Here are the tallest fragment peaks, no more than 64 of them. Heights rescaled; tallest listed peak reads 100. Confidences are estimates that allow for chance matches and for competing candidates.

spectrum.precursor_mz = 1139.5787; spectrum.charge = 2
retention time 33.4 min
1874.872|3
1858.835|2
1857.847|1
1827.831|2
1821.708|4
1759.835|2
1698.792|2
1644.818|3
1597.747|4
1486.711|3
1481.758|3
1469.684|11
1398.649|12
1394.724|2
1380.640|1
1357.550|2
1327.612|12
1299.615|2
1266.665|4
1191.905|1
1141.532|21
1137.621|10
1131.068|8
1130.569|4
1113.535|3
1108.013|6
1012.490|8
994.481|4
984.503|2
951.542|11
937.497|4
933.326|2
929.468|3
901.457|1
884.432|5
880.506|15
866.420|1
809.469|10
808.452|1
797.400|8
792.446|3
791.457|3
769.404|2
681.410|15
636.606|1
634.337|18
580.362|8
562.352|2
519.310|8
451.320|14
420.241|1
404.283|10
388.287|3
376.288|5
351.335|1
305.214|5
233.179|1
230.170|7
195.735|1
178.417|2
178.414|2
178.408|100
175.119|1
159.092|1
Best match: (+304.21)-VDDYSQEWAAQTEK(+304.21), 99%
Mods: a TMTpro tag on the N-terminus and a TMTpro tag on K14 | Chemical formula: C88[13C]14H154N20[15N]4O34 | Theoretical neutral mass: 2277.1410 Da | Precursor error: +0.8 ppm | Backbone bonds with an ion: 13 of 13 | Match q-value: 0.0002 | Source protein: DNA-directed RNA polymerase I subunit RPA1 (POLR1A, O95602) | Species: Homo sapiens | Precursor neutral mass: 2277.143 Da | Residues the ladder does not order: none
Annotation:
159.092 immonium W
305.214 intact tag
376.288 a1
404.283 b1
451.320 y1
519.310 b2
562.352 y2-H2O
580.362 y2
634.337 b3
681.410 y3
769.404 a4
791.457 y4-H2O
792.446 y4-NH3
797.400 b4
809.469 y4
866.420 b5-H2O
880.506 y5
884.432 b5
951.542 y6
994.481 b6-H2O
1012.490 b6
1113.535 a7
1130.569 precursor-H2O(2+)
1131.068 precursor-NH3(2+)
1137.621 y7
1141.532 b7
1266.665 y8
1299.615 a8
1327.612 b8
1380.640 b9-H2O
1394.724 y9
1398.649 b9
1469.684 b10
1481.758 y10
1597.747 b11
1644.818 y11
1698.792 b12
1759.835 y12
1827.831 b13
1857.847 y13-NH3
1858.835 y13-NH3 13C
1874.872 y13

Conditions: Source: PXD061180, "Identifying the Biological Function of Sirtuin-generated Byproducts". This sample is of Homo sapiens origin. Sample conditions: strain: HCT116; material: cell lysate; extract: soluble fraction after 48-58 °C heat gradient; multiplexed treatments: water control, O-acetyl-ADP-ribose, ADP-ribose, nicotinamide, NAD, AMP (1 mM each). Proteins were proteolysed with trypsin. Fragmentation: HCD; instrument: Orbitrap Fusion Lumos.